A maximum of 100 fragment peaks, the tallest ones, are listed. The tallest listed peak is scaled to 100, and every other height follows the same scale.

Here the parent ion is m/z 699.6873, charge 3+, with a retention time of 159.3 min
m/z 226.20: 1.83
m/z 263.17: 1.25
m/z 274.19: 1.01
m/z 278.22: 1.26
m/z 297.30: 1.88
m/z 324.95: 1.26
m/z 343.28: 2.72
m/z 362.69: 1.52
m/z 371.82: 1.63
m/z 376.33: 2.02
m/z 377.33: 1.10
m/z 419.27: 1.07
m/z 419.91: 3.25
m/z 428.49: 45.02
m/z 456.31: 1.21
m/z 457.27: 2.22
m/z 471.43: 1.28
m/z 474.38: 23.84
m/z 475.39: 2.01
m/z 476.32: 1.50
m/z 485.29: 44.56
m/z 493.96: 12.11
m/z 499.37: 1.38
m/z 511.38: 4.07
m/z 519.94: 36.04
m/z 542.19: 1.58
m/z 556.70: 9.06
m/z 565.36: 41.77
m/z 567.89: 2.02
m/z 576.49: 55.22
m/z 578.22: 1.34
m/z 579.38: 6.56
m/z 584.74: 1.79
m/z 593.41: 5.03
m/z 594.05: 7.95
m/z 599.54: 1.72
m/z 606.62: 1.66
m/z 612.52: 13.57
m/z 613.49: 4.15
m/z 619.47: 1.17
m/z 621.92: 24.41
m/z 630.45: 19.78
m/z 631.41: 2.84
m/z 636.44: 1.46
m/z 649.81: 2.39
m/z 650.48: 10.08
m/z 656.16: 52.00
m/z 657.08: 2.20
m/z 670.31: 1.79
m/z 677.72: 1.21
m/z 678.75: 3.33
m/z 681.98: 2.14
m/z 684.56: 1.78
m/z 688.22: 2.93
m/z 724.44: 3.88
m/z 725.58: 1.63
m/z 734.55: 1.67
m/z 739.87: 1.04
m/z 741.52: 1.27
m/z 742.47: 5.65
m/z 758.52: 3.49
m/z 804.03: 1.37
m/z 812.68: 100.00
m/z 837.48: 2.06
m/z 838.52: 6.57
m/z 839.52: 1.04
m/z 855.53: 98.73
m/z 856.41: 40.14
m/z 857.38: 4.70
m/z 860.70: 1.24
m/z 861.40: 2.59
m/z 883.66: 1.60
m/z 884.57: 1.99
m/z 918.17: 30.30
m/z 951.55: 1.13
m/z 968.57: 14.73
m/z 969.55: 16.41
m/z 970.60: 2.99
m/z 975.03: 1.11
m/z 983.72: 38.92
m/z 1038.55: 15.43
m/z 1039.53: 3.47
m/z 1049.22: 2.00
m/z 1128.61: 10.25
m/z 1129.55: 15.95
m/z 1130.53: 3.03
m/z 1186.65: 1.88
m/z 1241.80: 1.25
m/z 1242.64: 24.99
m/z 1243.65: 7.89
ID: (tmt)-DAYYNLC(cam)LPQRPNMI (prob. 0.99)
Mods: a TMT 6/10/11-plex tag on the N-terminus and carbamidomethylation on C7; Formula: C90[13C]4H146N23[15N]O26S2; Theoretical neutral mass: 2096.0386 Da; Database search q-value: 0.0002; Protein: Ufm1-specific protease 2 (UFSP2, Q9NUQ7); Position in protein: 455-469; Taxon: Homo sapiens; Order not shown by the fragments: D1-Y3, N5-L6, P12-N13
Peak labels: 812.68 [b11++], 855.53 [y7], 428.49 [y7++], 983.72 [b14++], 918.17 [b13++], 1242.64 [b8], 474.38 [y4], 630.45 [y5], 969.55 [b6], 1129.55 [b7], 968.57 [y8], 1128.61 [y9], 1243.65 [b8 isotope], 579.38 [b3], 742.47 [b4], 724.44 [b4-H2O], 758.52 [y6], 1130.53 [b7 isotope], 970.60 [b6 isotope], 631.41 [y5 isotope], 457.27 [y4-NH3], 475.39 [y4 isotope], 725.58 [b4-H2O isotope]

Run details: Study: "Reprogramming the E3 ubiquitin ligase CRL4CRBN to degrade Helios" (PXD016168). Source species: Homo sapiens. The sample: run type: fraction series; strain: Jurkat; material: cells; health: T-cell acute lymphoblastic leukemia cell line; time: 4 hours; tmt channels: vehicle (DMSO) x3, ALV1 1 µM, ALV2 1 µM; fraction: 7. The digesting enzyme was trypsin. Which instrument and fragmentation? Orbitrap Fusion Lumos and CID. Expect fragment mass errors of up to 0.5 m/z.